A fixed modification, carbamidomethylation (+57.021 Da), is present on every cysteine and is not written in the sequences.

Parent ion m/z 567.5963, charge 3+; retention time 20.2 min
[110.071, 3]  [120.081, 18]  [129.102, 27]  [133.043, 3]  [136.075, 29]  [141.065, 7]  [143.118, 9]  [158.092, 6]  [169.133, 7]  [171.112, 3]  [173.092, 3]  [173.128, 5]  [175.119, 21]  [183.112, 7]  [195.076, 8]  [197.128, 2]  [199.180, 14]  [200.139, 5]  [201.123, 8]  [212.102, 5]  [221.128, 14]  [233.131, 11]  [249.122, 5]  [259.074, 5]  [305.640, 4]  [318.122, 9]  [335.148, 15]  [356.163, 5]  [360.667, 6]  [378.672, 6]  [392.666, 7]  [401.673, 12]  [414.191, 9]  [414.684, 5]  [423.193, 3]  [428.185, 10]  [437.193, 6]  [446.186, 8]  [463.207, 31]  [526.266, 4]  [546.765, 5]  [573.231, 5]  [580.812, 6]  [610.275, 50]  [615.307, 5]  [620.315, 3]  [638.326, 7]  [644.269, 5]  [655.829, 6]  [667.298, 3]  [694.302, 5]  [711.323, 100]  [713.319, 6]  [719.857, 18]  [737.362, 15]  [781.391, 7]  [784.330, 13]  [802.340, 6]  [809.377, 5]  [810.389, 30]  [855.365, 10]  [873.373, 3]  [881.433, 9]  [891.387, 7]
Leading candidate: EM[+15.9949]KADAGTAVTFQCR (0.99)
Modifications: oxidation on M2 | Elemental formula: C69H113N21O25S2 | Theoretical neutral mass: 1699.7658 Da | Backbone bonds with an ion: 7 of 14 | Protein: Cartilage intermediate layer protein 2 (CILP2, Q8IUL8) | Species: Homo sapiens | Residues whose order the peaks leave open: E1-T8
Fragment assignments: y1 = 175.119, y2 = 335.148, y3 = 463.207, y4 = 610.275, y4 2+ = 305.640, y5 = 711.323, y5 2+ = 356.163, y6 = 810.389, y7 = 881.433, b9 = 891.387, y1-NH3 = 158.092, y2-NH3 = 318.122, y3-NH3 = 446.186, y5-NH3 = 694.302, y10-H2O 2+ = 546.765, b2-H2O = 259.074, b5-H2O = 573.231, b6-H2O = 644.269, b8-H2O = 802.340, b8-H2O 2+ = 401.673, b9-H2O = 873.373, b9-H2O 2+ = 437.193, internal-AV-CO = 143.118, internal-AV = 171.112, internal-TA = 173.092, internal-VT-CO = 173.128, internal-VT-H2O = 183.112, internal-KA = 200.139, internal-VT = 201.123, internal-TF-CO = 221.128, internal-TF = 249.122, immonium F = 120.081, immonium C(cam) = 133.043

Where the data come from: Origin (species): Homo sapiens. The sample: material: urine; clinical group: healthy; extract: protein fraction (ultrafiltration retentate, digested); fraction: fraction 6; method: LC-MS/MS, Q Exactive. The data were collected using HCD fragmentation.